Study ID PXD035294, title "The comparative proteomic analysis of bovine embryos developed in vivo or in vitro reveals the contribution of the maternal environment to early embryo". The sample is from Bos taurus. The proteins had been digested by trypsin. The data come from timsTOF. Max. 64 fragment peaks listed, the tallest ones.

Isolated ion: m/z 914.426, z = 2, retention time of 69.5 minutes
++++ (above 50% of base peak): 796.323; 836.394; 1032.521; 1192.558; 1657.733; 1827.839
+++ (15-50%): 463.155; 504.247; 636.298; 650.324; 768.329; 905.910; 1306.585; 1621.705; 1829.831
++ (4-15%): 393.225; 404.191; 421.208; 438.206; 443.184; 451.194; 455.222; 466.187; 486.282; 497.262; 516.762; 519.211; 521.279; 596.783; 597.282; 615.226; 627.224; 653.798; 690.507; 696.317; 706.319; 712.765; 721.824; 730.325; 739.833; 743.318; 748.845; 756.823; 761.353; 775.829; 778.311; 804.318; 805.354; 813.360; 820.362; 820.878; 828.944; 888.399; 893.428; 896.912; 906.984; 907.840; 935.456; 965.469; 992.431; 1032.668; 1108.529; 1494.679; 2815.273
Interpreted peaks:
  393.23 y3 +AFR
  521.28 y4 +Q
  650.32 y5 +E
  836.39 y6 +W
  935.46 y7 +V
  1032.52 y8 +P
  516.76 y8²⁺
  1192.56 y9 +C(cam)
  596.78 y9²⁺
  1306.59 y10 +N
  653.80 y10²⁺
  1494.68 y12 +ST
  1657.73 y13 +Y
  421.21 b4
  636.30 b6 +TN
  796.32 b7 +C(cam)
  992.43 b9 +PV
  820.36 y13-H2O²⁺
  820.88 y13-NH3²⁺
  504.25 b5-H2O
  778.31 b7-H2O
  768.33 a7
  905.91 prec-NH3²⁺
  1827.84 prec
  463.16 internal STNC(cam)
  466.19 internal YSTN
Matches:
- AVYSTNC(cam)PVWEQAFR - 99%
Bond coverage: 11 of 14 | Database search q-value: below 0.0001 | Protein match: Extended synaptotagmin-1 (ESYT1, A0AAF6DMB5) | Location: 530-544 | Residues the ladder does not order: A1-V2, A13-R15